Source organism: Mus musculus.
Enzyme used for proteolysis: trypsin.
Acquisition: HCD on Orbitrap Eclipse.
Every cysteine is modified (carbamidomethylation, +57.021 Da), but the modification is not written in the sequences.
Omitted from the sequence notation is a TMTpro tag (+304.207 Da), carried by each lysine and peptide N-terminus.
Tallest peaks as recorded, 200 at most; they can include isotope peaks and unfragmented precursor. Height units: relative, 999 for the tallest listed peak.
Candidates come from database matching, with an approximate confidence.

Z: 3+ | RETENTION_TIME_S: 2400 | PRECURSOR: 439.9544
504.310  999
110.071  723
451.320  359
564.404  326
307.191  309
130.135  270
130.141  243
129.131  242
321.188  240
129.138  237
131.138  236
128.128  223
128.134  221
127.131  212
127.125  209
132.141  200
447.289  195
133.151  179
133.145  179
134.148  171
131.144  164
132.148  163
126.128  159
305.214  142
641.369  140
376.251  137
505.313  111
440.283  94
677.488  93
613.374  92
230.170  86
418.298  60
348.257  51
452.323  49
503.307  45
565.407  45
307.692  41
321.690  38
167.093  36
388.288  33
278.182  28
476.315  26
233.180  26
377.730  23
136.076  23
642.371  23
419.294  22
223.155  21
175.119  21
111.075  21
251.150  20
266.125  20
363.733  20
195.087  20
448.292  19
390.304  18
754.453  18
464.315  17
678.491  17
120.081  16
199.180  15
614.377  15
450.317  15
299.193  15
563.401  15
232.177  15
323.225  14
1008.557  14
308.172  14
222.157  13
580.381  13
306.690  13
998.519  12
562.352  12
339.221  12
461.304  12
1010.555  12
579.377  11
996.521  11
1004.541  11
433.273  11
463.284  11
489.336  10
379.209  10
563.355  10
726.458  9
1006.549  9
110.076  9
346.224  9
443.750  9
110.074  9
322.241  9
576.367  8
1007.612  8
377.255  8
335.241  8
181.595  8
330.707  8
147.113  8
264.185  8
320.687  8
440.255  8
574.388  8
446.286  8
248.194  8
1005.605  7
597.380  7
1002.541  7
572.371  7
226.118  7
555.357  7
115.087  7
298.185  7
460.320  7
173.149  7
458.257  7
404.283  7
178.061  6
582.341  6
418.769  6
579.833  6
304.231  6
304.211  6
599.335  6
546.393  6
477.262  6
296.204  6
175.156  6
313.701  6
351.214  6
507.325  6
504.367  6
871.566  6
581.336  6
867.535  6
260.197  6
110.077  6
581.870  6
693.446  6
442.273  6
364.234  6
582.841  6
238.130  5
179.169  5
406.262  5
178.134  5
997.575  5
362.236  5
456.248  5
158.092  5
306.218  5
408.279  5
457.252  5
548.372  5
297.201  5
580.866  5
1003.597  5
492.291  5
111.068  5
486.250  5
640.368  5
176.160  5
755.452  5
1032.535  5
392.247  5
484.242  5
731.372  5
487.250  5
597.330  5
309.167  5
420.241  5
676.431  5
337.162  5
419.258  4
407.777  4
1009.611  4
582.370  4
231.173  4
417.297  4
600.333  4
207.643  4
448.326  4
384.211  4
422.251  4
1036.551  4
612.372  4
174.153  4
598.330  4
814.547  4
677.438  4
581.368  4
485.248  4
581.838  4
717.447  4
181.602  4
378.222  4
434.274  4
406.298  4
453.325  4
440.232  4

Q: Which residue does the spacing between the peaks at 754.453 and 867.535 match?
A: Measured gap 113.082 versus residue mass 113.084: a match to leucine or isoleucine (L/I).

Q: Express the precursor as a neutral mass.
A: Computed: 1316.841 Da. Method: (m/z − 1.00728) × 3.

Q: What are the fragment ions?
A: 110.07: imm. H, 126.13: reporter ion, 127.13: reporter ion, 127.13: reporter ion, 128.13: reporter ion, 128.13: reporter ion, 129.13: reporter ion, 129.14: reporter ion, 130.14: reporter ion, 130.14: reporter ion, 131.14: reporter ion, 131.14: reporter ion, 132.14: reporter ion, 132.15: reporter ion, 133.15: reporter ion, 133.15: reporter ion, 134.15: reporter ion, 167.09: int(GH-CO), 195.09: int(GH), 223.16: int(HL-CO), 251.15: int(HL), 266.13: int(AGH), 305.21: whole tag, 306.22: whole tag iso1, 308.17: int(GHL), 321.19: b4(2+), 321.69: b4(2+) iso1, 348.26: a1, 364.23: int(HLL), 376.25: b1, 377.26: b1 iso1, 377.73: b5(2+), 379.21: int(AGHL), 407.78: y4(2+), 419.29: a2, 447.29: b2, 448.29: b2 iso1, 451.32: y1, 452.32: y1 iso1, 453.33: y1 iso2, 476.32: a3, 504.31: b3, 505.31: b3 iso1, 546.39: y2-H2O, 564.40: y2, 565.41: y2 iso1, 613.37: a4, 614.38: a4 iso1, 641.37: b4, 642.37: b4 iso1, 677.49: y3, 678.49: y3 iso1, 726.46: a5, 754.45: b5, 755.45: b5 iso1, 814.55: y4, 867.54: b6, 871.57: y5

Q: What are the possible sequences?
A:
- AAGHLLK (0.99)